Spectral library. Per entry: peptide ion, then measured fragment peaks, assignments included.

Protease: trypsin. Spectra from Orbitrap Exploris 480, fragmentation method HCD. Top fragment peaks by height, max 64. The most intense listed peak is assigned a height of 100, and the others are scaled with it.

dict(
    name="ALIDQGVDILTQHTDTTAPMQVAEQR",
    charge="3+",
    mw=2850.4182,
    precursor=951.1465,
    moz=[101.071,157.133,175.119,185.128,229.119,244.093,253.190,298.212,303.176,315.129,342.203,348.192,357.174,400.182,413.238,428.211,432.220,479.743,503.258,541.299,598.324,602.328,697.388,730.382,792.877,803.421,812.416,861.429,907.429,925.487,933.434,955.469,958.477,963.971,1020.516,1029.512,1078.031,1079.497,1127.566,1130.558,1131.575,1147.568,1156.071,1211.588,1220.091,1220.607,1231.600,1247.597,1268.616,1269.100,1269.618,1277.615,1308.636,1309.658,1334.164,1335.090,1346.633,1405.678,1406.707,1447.682,1482.649,1483.656,1584.735,1586.767],
    i=[12,84,9,100,13,7,8,23,15,8,7,7,12,7,19,12,7,21,15,11,9,11,6,12,11,7,8,7,15,6,6,7,97,21,13,21,32,11,16,15,7,9,56,22,11,17,17,9,8,12,9,52,12,10,15,16,17,13,7,17,7,9,15,8],
    ann=["Imm-Q","a2","y1","b2","internal-ID","internal-DQ","","b3","y2","","internal-LID","","internal-IDQ","internal-DQGV","b4","internal-QVAE","y3","y8(2+)","y4","b5","b6","y5","b7","y6","y14(2+)","","b8","y7","y16(2+)","b9","","y17-NH3(2+)","y8","y17(2+)","y18(2+)","y9","y19(2+)","","y20(2+)","y10","","y21-NH3(2+)","y21(2+)","y22-NH3(2+)","y22(2+)","","y11","","y23-H2O(2+)","y23-NH3(2+)","","y23(2+)","","","y24(2+)","","y12","","","y13","","","y14",""]
)
Reliability: confident

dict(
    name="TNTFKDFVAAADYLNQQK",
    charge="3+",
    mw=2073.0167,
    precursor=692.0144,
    moz=[101.071,102.055,110.071,115.087,120.081,129.066,129.102,130.086,136.076,143.081,147.113,159.076,159.113,175.119,187.071,197.128,201.123,215.139,216.097,249.159,251.102,258.108,258.145,274.103,275.171,277.155,317.146,329.145,357.175,403.230,463.238,490.260,500.250,512.759,517.273,613.331,630.359,674.358,707.338,793.419,809.413,854.402,880.450,889.440,891.422,908.445,918.469,925.450,928.554,944.431,944.913,953.473,962.460,979.481,997.602,998.589,1012.524,1024.512,1050.523,1051.509,1095.544,1121.561,1122.550,1281.611],
    i=[19,15,12,23,46,13,44,14,100,33,28,15,40,15,18,12,19,15,37,21,15,35,13,30,16,13,13,12,15,12,14,17,18,13,76,12,71,12,13,64,14,47,13,15,18,97,12,25,34,13,13,45,13,65,38,15,16,40,43,17,14,29,19,19],
    ann=["Imm-Q","","","internal-AA-CO","Imm-F","","y1-H2O","y1-NH3","Imm-Y","internal-AA","y1","internal-AD-CO","","","internal-AD","","","","b2","internal-YL-CO","","internal-AAD","y2-NH3","","y2","internal-YL","b3","internal-AAAD","","y3","","","y4-NH3","b9(2+)","y4","y5-NH3","y5","","b6","y6","","b7","","","y7-NH3","y7","","","","","","b8","y8-NH3","y8","","","","b9","y9","","b10","y10","","b12"]
)
Reliability: confident